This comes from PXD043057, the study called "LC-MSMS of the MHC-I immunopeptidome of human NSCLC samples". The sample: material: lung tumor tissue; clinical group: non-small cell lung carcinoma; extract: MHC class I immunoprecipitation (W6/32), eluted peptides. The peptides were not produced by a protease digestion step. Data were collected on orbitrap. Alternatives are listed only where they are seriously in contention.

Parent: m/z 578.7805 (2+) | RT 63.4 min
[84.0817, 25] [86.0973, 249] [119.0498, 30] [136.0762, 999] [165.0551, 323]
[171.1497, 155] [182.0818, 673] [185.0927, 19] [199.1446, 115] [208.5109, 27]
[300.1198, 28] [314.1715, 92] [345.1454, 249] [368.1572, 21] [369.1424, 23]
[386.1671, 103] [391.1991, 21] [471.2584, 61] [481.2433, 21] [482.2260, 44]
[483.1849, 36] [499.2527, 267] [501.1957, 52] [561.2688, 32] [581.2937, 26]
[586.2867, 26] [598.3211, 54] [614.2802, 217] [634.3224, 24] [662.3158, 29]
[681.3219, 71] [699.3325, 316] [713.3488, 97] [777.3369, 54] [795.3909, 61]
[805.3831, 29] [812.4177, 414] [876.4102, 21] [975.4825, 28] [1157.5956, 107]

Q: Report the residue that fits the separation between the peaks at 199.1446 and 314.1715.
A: Delta = 115.0269; match: aspartate (D) (residue mass 115.0269).

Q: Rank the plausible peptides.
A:
#1 VVDPSSNLYY - 0.99

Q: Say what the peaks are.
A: 86.0973 = imm. L/I, 136.0762 = imm. Y, 171.1497 = a_2, 182.0818 = y_1, 185.0927 = int. PS, 199.1446 = b_2, 300.1198 = int. DPS, 314.1715 = b_3, 345.1454 = y_2, 386.1671 = int. PSSN, 391.1991 = int. NLY, 499.2527 = int. PSSNL, 662.3158 = int. PSSNLY, 681.3219 = b_7-H2O, 699.3325 = b_7, 795.3909 = b_8-NH3, 812.4177 = b_8, 975.4825 = b_9

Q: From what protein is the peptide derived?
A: Cyclic nucleotide-gated channel alpha-3 (CNGA3, Q16281), residues 160 to 169.

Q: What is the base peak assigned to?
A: Peak at m/z 136.0762, assigned imm. Y: the immonium ion of tyrosine.

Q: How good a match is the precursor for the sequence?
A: Calculated m/z: 578.7797; error: +1.4 ppm.

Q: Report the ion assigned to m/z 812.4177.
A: The annotation at m/z 812.4177 is b_8, which stands for the first 8 residues (VVDPSSNL), charge 1+.